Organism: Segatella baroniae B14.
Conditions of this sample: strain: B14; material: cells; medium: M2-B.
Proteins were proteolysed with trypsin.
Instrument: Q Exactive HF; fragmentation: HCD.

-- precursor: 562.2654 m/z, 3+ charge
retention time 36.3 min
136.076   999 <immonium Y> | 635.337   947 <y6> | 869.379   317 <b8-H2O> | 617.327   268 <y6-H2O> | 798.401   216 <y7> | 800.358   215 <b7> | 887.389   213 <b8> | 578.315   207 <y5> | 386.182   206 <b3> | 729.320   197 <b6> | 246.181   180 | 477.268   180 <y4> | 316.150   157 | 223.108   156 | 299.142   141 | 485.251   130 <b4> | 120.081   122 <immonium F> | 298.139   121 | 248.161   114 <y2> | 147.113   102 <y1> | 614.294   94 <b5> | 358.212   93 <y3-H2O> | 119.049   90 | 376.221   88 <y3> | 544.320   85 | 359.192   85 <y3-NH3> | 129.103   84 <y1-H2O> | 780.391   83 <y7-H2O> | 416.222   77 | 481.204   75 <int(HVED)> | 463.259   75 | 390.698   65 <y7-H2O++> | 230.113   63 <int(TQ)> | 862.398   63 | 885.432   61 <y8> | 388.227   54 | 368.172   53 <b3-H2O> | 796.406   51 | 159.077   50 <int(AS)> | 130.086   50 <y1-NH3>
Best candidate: FTHVEDASYGTTQTK
ID confidence: almost certain
Elemental formula: C73H109N19O27; Error: +0.2 ppm; Bond coverage: 12 of 14; Protein match: TonB-dependent siderophore receptor (PBR_0438, D8DUF8); Position in protein: 465-479